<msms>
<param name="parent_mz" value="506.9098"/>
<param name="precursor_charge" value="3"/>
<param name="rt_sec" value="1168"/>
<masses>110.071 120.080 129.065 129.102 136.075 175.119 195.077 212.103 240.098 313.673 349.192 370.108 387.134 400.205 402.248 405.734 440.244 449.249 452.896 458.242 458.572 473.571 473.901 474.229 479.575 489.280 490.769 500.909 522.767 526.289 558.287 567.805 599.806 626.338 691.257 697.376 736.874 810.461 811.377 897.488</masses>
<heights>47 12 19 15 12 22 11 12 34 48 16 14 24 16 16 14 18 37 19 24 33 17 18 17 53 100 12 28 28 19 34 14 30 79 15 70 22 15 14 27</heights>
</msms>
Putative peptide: QQM[+15.9949]AM[+15.9949]SLAHSLNR (0.99)
Elemental formula: C60H103N21O21S2 | Monoisotopic mass: 1517.7079 Da | Backbone bonds with an ion: 9 of 12 | Protein's organism: Toxoplasma gondii | Precursor neutral mass: 1517.708 Da | Residues the ladder does not order: Q1-M3, L11-N12
Assignments:
- y1, 175.119
- y3, 402.248
- y4, 489.280
- y5, 626.338
- y5^2, 313.673
- y6, 697.376
- y6^2, 349.192
- y7, 810.461
- y7^2, 405.734
- y8, 897.488
- y8^2, 449.249
- y9^2, 522.767
- y10^2, 558.287
- y8-18^2, 440.244
- y9-64^2, 490.769
- y10-64^2, 526.289
- b2-17, 240.098
- b3-17, 387.134
- b6-18, 691.257
- p-18^3, 500.909
- immonium H, 110.071

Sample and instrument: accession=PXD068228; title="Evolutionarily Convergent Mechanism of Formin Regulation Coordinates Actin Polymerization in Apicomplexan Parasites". Species of origin: Toxoplasma gondii ME49. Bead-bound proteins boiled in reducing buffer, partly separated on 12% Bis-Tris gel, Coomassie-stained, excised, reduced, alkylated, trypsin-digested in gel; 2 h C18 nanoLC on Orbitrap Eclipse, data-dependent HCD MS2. Conditions of this sample: strain: ME49; extract: in-gel tryptic digest. Peptides were generated by digestion with trypsin. MS used: Orbitrap Eclipse.